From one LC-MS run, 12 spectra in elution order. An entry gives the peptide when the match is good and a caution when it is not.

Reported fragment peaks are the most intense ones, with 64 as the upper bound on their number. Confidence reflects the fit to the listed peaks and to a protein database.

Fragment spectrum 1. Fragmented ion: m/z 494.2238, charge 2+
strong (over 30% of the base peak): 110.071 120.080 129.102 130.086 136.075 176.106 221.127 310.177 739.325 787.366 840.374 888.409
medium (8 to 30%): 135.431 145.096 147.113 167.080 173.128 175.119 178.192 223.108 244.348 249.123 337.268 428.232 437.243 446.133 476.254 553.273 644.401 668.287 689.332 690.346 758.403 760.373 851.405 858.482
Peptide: FTADDQYK (prob. 99%)
Modifications: none; Share of listed intensity explained: 48%; Protein match: NBAS subunit of NRZ tethering complex (NBAS, A2RRP1); Residues: 1660-1667; Residues whose order the peaks leave open: D4-Q6
Ion assignments: imm. F (120.080), y6 (739.325), y1-H2O (129.102), a2 (221.127), y7 (840.374), imm. Y (136.075), y2 (310.177), y1-NH3 (130.086), y1 (147.113), b2 (249.123), y5 (668.287)

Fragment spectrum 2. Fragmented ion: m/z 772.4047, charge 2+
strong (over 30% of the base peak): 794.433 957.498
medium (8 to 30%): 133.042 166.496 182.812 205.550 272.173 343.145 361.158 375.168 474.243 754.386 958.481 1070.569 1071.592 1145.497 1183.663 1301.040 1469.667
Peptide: VTC(cam)LLYPHQVSAR (prob. 90%)
Modifications: carbamidomethylation on C3; Share of listed intensity explained: 62%; Protein match: WD repeat-containing protein 7 (WDR7, Q9Y4E6); Residues: 467-479; Residues whose order the peaks leave open: V1-C3, P7-R13
Ion assignments: y7 (794.433), y8 (957.498), y9 (1070.569), b4 (474.243), y10 (1183.663), b3-H2O (343.145), imm. C(cam) (133.042), b3 (361.158)

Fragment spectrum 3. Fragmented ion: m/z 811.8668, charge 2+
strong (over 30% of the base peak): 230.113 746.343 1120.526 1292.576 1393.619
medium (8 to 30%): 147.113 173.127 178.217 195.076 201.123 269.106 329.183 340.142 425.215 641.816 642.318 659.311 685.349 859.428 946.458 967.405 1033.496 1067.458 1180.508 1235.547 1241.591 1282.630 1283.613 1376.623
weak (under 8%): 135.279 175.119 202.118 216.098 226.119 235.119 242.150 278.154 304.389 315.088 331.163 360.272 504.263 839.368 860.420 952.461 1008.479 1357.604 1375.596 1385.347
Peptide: TQTGDSSSISSFSYR (prob. 99%)
Modifications: none; Share of listed intensity explained: 61%; Protein match: GRIP1-associated protein 1 (GRIPAP1, Q4V328); Residues: 659-673; Residues whose order the peaks leave open: T1-Q2, S11-F12, S13-Y14
Ion assignments: y13 (1393.619), b2 (230.113), y12 (1292.576), y6 (746.343), y10 (1120.526), y8 (946.458), y9 (1033.496), int(SI-CO) (173.127), b12-H2O (1180.508), y7 (859.428), y5 (659.311), y11 (1235.547), y3 (425.215), int(SI) (201.123), y13-H2O (1375.596), b3 (331.163), y1 (175.119), a2 (202.118)

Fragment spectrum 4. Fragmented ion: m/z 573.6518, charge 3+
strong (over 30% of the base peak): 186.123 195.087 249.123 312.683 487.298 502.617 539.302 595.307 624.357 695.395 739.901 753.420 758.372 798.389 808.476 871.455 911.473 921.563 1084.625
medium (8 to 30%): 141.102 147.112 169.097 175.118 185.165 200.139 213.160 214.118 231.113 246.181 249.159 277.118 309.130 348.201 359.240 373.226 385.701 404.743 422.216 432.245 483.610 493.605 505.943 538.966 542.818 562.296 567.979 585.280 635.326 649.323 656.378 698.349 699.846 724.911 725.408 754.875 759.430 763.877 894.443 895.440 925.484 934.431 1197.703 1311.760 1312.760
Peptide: NVGHNIYILAHQLAR (prob. 99%)
Modifications: none; Share of listed intensity explained: 60%; Protein match: Inositol 1,4,5-trisphosphate-gated calcium channel ITPR1 (ITPR1, Q14643); Residues: 2159-2173; Residues whose order the peaks leave open: N1-V2, L13-A14
Ion assignments: a2 (186.123), y7 (808.476), y6 (695.395), y5 (624.357), y13 2+ (753.420), y9 (1084.625), y4 (487.298), y5 2+ (312.683), y13 3+ (502.617), b7 (798.389), y8 (921.563), b8 (911.473), int(GH) (195.087), int(GHN) (309.130), p-NH3 3+ (567.979), y11 2+ (656.378), y1 (175.118), b2 (214.118), y3 (359.240), y10 (1197.703), b6 (635.326), y6 2+ (348.201), y7 2+ (404.743), y9 2+ (542.818), y12 3+ (483.610), y11 isotope (1312.760), b8-NH3 isotope (895.440), y12 2+ isotope (725.408), y12 2+ (724.911), int(GHNI) (422.216), y11 (1311.760), b8-NH3 (894.443)

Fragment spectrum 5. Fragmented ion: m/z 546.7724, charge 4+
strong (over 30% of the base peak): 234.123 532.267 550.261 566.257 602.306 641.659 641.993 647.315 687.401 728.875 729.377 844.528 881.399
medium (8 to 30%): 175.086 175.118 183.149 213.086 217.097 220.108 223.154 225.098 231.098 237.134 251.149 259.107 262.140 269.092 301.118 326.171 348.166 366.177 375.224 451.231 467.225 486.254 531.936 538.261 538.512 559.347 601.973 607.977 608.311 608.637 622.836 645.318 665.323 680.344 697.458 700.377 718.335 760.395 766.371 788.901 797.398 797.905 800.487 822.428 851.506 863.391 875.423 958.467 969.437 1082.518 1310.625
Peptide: NFTEVHPDYGSHIQALLDK (prob. 99%)
Modifications: none; Share of listed intensity explained: 49%; Protein match: Catalase (CAT, P04040); Residues: 481-499; Residues whose order the peaks leave open: N1-T3, E4-V5, Y9-H12, D18-K19
Ion assignments: y13 2+ isotope (729.377), y13 2+ (728.875), a2 (234.123), b15 3+ (566.257), b17 3+ isotope (641.993), b17 3+ (641.659), y6 (687.401), y11 2+ (622.836), y2 (262.140), y7 (800.487), y16 3+ isotope (608.311), y5 (559.347), y3 (375.224), y13 3+ (486.254), int(TEVH) (467.225), y16 3+ (607.977), y12 2+ (680.344), y14 3+ (531.936), y14 2+ isotope (797.905), int(EVH) (366.177), y14-NH3 2+ (788.901), int(EVH-H2O) (348.166), y14 2+ (797.398)

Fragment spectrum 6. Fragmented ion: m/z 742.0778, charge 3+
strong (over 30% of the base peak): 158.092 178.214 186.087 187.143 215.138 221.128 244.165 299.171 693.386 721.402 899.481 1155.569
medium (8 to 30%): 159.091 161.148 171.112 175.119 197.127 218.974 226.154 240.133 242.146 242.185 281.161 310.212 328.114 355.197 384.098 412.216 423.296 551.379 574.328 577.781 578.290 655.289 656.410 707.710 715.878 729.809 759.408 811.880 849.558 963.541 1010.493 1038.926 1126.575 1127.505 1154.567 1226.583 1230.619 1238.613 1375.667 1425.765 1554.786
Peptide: NAIKPVLIHLDNHSLWEPK (prob. 90%)
Modifications: none; Share of listed intensity explained: 40%; Protein match: Protein EFR3 homolog B (EFR3B, Q9Y2G0); Residues: 250-268; Residues whose order the peaks leave open: N1-A2, P5-I8, L10-D11, N12-H13, S14-E17, P18-K19
Ion assignments: y2 (244.165), y15 2+ (899.481), b3 (299.171), b2 (186.087), a2 (158.092), int(PVL) (310.212), y16 2+ (963.541), y2-H2O (226.154), y11 (1375.667), y10 (1238.613), y8 (1010.493), y3-H2O (355.197), y6 (759.408), b8 (849.558), b3-H2O (281.161), imm. W (159.091), int(PVLI) (423.296)

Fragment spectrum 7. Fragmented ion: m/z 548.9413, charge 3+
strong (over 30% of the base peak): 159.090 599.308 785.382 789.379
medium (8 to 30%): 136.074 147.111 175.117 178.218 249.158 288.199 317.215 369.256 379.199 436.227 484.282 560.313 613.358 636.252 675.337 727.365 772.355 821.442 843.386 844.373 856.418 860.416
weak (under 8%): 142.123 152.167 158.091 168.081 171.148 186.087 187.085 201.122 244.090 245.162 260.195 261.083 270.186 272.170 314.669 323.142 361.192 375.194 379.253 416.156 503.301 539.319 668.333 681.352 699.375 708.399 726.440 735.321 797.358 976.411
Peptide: RIVDDWANDGWGLK (prob. 99%)
Modifications: none; Share of listed intensity explained: 59%; Protein match: Calnexin (CANX, P27824); Residues: 445-458; Residues whose order the peaks leave open: R1-I2, G10-W11
Ion assignments: b5 (599.308), imm. W (159.090), y7 (789.379), b6 (785.382), y5 (560.313), y6 (675.337), y3 (317.215), y8 (860.416), b4 (484.282), y7-NH3 (772.355), b7 (856.418), y1 (147.111), y8-NH3 (843.386), b3 (369.256), b2 (270.186), int(AN) (186.087), y2 (260.195), int(AN-CO) (158.091)

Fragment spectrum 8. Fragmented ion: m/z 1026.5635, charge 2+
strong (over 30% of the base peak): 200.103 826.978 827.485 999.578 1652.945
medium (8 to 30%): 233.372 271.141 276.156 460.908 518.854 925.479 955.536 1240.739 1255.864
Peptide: AAGAEPDSILKPELLSAIEK (prob. 90%)
Modifications: none; Share of listed intensity explained: 84%; Protein match: UBX domain-containing protein 6 (UBXN6, Q9BZV1); Residues: 420-439; Residues whose order the peaks leave open: P6-I9, P12-I18, E19-K20
Ion assignments: y9 (999.578), y15 (1652.945), y15 2+ isotope (827.485), y15 2+ (826.978), b3 (200.103), y11 (1240.739), y18 2+ (955.536), b10 (925.479), b4 (271.141), y2 (276.156)

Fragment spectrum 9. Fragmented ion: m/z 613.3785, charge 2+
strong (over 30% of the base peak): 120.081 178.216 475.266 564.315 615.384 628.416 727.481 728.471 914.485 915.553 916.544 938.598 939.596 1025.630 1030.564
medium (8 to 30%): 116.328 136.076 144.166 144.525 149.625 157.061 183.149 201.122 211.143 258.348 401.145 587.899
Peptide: LSSPLIVEIVR (prob. 90%)
Modifications: none; Share of listed intensity explained: 19%; Protein match: Leucine-zipper-like transcriptional regulator 1 (LZTR1, Q8N653); Residues: 620-630; Residues whose order the peaks leave open: L1-S2, P4-I6, V7-R11
Ion assignments: y5 (615.384), y9 (1025.630), y8 isotope (939.596), y8 (938.598), b2 (201.122)

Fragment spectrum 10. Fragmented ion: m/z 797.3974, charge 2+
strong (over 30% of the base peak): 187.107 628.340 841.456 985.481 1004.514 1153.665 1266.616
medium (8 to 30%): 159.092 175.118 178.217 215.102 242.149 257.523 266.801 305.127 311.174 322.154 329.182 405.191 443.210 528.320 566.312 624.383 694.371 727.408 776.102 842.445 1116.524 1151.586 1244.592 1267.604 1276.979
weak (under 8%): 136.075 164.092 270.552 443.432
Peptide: DVLDFYNVPIQDR (prob. 99%)
Modifications: none; Share of listed intensity explained: 54%; Protein match: Large ribosomal subunit protein mL50 (MRPL50, Q8N5N7); Residues: 125-137; Residues whose order the peaks leave open: D1-V2, P9-D12
Ion assignments: y5 (628.340), y7 (841.456), y8 (1004.514), a2 (187.107), y10 (1266.616), b2 (215.102), y9 (1151.586), y1 (175.118), y6 (727.408), int(IQ) (242.149), b4 (443.210), int(NVP) (311.174), imm. Y (136.075)

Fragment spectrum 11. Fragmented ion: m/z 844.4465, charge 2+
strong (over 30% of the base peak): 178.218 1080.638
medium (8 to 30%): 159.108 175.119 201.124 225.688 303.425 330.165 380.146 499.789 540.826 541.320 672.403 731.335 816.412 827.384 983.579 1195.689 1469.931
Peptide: DLTYDPPTLLELAAR (prob. 90%)
Modifications: none; Share of listed intensity explained: 54%; Protein match: Leucine-rich repeat-containing protein 58 (LRRC58, Q96CX6); Residues: 254-268; Residues whose order the peaks leave open: D1-T3, Y4-D5, P7-L9, L10-A14
Ion assignments: y10 (1080.638), y10 2+ (540.826), y9 (983.579), b3 (330.165), int(TYD) (380.146), a2 (201.124), y1 (175.119), y6 (672.403)

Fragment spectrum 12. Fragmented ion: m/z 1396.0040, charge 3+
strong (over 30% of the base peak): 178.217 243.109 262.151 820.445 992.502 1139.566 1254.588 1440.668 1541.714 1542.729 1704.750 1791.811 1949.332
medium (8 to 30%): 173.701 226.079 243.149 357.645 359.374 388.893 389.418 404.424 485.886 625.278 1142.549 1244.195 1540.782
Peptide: NQPLTFALQLHDPSGYLAEADLSYTWDFGDSSGTLISR (prob. 60%)
Ion assignments: y11 (1139.566), y13 (1440.668), y10 (992.502), y8 (820.445), y14 isotope (1542.729), y14 (1541.714), y16 (1791.811), b2 (243.109), y12 (1254.588), y2 (262.151), b2-NH3 (226.079)

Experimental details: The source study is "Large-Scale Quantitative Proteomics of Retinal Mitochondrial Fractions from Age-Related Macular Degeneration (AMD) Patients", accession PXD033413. The sample derives from Homo sapiens. The digestion used trypsin. Spectrometer: Orbitrap Fusion Lumos.